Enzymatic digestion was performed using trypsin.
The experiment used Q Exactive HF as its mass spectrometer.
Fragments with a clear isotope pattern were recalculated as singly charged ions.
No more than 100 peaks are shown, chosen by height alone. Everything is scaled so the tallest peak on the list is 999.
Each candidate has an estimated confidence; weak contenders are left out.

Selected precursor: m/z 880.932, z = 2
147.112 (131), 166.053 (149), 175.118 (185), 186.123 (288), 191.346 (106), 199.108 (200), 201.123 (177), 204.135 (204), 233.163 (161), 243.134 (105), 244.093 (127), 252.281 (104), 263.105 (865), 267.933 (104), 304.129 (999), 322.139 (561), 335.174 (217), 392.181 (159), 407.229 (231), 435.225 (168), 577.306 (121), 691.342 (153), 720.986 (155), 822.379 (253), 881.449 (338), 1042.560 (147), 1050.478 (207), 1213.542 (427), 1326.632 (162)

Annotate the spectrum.
b3-H2O	304.129
b3	322.139
y10	1213.542
y2-H2O	186.123
y7	822.379
a4	407.229
y3	335.174
y9	1050.478
y2	204.135
b4	435.225
y11	1326.632
int(IYD)	392.181
y6	691.342
y1	147.112
int(NE)	244.093
y5	577.306
int(EL)	243.134

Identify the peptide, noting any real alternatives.
1) SSFIIYDIMNELMGK, 0.99

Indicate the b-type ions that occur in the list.
b3 and b4.

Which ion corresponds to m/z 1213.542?
The signal at m/z 1213.542 corresponds to y10, namely the last 10 residues (YDIMNELMGK), charge 1+.

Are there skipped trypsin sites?
Zero.

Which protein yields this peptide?
Small ribosomal subunit protein mS39 (PTCD3, Q96EY7), residues 389 to 403.